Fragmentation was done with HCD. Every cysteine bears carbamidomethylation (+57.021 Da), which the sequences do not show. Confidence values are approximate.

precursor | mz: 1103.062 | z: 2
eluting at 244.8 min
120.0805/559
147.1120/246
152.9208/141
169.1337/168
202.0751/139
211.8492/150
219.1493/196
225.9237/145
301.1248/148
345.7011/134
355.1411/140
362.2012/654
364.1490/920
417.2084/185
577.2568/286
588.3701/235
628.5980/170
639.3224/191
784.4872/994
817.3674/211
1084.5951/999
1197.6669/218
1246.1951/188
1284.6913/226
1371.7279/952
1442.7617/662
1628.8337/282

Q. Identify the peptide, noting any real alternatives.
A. {"TDFVNWASSINDAPVLISQK": 0.99}

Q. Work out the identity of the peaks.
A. 120.0805 (immonium F), 147.1120 (y1), 301.1248 (internal NW), 362.2012 (y3), 364.1490 (b3), 577.2568 (b5), 588.3701 (y5), 784.4872 (y7), 817.3674 (b7-NH3), 1084.5951 (y10), 1197.6669 (y11), 1284.6913 (y12), 1371.7279 (y13), 1442.7617 (y14), 1628.8337 (y15)

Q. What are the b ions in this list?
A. b3 and b5.

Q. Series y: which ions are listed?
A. y1, y3, y5, y7, y10, y11, y12, y13, y14 and y15.